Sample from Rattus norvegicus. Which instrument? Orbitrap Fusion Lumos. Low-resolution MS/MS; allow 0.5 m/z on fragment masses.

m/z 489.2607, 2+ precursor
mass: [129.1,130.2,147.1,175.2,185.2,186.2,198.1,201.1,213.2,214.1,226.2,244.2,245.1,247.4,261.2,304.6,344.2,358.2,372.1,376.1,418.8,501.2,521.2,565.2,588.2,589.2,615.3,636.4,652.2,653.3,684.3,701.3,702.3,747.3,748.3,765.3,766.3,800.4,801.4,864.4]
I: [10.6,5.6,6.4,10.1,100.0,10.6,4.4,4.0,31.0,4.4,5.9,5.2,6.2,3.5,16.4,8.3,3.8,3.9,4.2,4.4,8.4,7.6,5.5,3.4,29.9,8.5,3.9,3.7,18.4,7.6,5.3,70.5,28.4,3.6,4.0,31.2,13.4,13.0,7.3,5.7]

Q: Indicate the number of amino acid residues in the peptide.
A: Residues: 8.

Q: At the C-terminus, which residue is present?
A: Arginine (R)

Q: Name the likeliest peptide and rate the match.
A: IVLSNM[Oxidation]ER
Certainty: 99%

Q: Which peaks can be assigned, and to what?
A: {"175.2": "y1", "565.2": "y4", "652.2": "y5", "765.3": "y6", "864.4": "y7", "213.2": "b2", "747.3": "y6-18", "748.3": "y6-17", "185.2": "a2", "653.3": "y5 iso1", "766.3": "y6 iso1"}

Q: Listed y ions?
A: y1, y4, y5, y6 and y7.